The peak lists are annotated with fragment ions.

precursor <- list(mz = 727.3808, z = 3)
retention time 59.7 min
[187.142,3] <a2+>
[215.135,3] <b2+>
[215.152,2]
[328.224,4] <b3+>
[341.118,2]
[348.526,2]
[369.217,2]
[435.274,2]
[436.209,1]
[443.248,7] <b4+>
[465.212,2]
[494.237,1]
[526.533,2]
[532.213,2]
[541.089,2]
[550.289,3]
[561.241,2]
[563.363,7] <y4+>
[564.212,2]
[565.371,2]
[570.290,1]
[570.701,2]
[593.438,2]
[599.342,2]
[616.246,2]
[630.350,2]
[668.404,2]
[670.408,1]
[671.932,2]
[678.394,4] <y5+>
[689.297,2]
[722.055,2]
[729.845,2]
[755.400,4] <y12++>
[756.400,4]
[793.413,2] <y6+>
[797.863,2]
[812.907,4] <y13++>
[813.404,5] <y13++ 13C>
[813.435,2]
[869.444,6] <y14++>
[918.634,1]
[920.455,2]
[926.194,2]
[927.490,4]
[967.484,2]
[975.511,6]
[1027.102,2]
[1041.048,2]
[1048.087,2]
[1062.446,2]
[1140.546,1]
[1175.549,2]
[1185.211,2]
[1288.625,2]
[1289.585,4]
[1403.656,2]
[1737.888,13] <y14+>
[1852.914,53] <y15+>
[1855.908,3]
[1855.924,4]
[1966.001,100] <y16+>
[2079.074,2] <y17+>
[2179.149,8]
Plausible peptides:
  TLLDIDNTRMTLDDFRIK, probability 0.99
Theoretical neutral mass: 2179.1307 Da
Precursor mass error: -4.6 ppm
Bonds covered: 9 of 17
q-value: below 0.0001
Source protein: Keratin, type I cytoskeletal 9 (KRT9, P35527)
Protein positions: 225-242
Taxon: Homo sapiens
Neutral mass: 2179.121 Da
Residues whose order the peaks leave open: N7-L12, F15-K18

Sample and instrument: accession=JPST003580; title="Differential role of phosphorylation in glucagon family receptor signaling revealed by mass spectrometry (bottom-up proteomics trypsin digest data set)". Derived from Homo sapiens. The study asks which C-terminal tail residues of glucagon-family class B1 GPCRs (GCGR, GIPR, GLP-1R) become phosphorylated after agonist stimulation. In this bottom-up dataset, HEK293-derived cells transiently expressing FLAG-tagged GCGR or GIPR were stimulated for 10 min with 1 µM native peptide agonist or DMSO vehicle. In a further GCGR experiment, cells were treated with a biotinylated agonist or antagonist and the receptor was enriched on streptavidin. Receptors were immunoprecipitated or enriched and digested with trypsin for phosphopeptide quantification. Experimental condition: strain: FreeStyle 293-F; material: cells; treatment: vehicle (DMSO); time: 10 min. The protease here was trypsin.